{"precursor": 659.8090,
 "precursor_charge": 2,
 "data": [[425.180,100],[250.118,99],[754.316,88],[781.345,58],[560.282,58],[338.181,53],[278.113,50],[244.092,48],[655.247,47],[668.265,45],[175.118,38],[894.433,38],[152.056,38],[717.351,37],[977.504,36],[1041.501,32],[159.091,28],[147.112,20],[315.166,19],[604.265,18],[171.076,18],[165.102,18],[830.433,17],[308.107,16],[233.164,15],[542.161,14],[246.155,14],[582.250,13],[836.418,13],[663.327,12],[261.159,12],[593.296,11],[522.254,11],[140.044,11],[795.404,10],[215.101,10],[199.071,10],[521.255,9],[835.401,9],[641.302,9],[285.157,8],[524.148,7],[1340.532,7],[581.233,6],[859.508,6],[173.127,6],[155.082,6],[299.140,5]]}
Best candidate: NYFILSSGM(+15.99)DR
Confidence: 0.99
Lower-ranked matches: none close
Modifications: oxidation on M9
Elemental formula: C57H87N15O19S
Calculated monoisotopic mass: 1317.6023 Da
Error: +0.8 ppm
Cleavages seen: 6 of 10
Organism: Caenorhabditis elegans
Residues whose order the peaks leave open: N1-Y2, S7-D10
Explained peaks: [(175.118, "y_1"), (250.118, "a_2"), (278.113, "b_2"), (425.180, "b_3"), (521.255, "y_9²⁺"), (581.233, "y_5"), (604.265, "y_6-CH4SO"), (668.265, "y_6"), (717.351, "y_7-CH4SO"), (781.345, "y_7"), (830.433, "y_8-CH4SO"), (894.433, "y_8"), (977.504, "y_9-CH4SO"), (1041.501, "y_9")]

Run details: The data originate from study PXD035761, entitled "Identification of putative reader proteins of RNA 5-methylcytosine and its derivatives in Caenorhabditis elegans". Sample source (organism): Caenorhabditis elegans. RNA pulldown study to find proteins that read 5-methylcytosine (m5C) and its oxidised derivatives (hm5C, hm5Cm, f5C) in C. elegans. Biotinylated RNA baits carrying modified cytosines in single-strand, double-strand and loop contexts were incubated with whole-worm lysates from gravid adults, with beads-only and unmodified-C baits as controls, in biological triplicate. Sample conditions: material: whole worm lysate, RNA bait pulldown; time: gravid adult; medium: NGM plates with E. coli HB101. The proteins had been digested by trypsin. Instrument | Q Exactive. These are deconvoluted peaks, so an ion of higher charge, the precursor included, can appear at its 1+ m/z.